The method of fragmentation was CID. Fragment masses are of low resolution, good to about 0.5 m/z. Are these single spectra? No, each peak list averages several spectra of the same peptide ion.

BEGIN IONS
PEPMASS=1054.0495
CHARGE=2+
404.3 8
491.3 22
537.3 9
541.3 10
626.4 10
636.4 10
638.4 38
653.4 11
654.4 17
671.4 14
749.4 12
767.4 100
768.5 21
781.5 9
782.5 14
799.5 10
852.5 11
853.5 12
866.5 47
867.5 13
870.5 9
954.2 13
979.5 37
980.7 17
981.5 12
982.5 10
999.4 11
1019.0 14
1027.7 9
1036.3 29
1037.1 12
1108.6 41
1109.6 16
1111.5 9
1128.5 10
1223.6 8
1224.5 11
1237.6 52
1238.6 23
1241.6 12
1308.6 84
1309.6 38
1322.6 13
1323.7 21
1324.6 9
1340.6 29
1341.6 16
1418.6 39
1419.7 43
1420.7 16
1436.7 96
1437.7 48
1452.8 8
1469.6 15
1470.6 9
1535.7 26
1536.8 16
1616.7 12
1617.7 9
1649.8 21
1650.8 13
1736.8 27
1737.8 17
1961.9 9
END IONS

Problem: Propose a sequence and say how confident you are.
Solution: ISGLSNVQAEELVEFSSGIK [0.99]

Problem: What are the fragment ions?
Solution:
404.3 → y4
491.3 → y5
638.4 → y6
653.4 → b7-18
654.4 → b7-17
671.4 → b7
749.4 → y7-18
767.4 → y7
781.5 → b8-18
782.5 → b8-17
799.5 → b8
852.5 → b9-18
853.5 → b9-17
866.5 → y8
867.5 → y8 M+1
870.5 → b9
954.2 → y18(2+)
979.5 → y9
999.4 → b10
1108.6 → y10
1109.6 → y10 M+1
1111.5 → b11-17
1128.5 → b11
1223.6 → b12-18
1224.5 → b12-17
1237.6 → y11
1238.6 → y11 M+1
1241.6 → b12
1308.6 → y12
1309.6 → y12 M+1
1322.6 → b13-18
1323.7 → b13-17
1324.6 → b13-17 M+1
1340.6 → b13
1341.6 → b13 M+1
1419.7 → y13-17
1420.7 → y13-17 M+1
1436.7 → y13
1437.7 → y13 M+1
1469.6 → b14
1470.6 → b14 M+1
1535.7 → y14
1536.8 → y14 M+1
1616.7 → b15
1617.7 → b15 M+1
1649.8 → y15
1650.8 → y15 M+1
1736.8 → y16
1737.8 → y16 M+1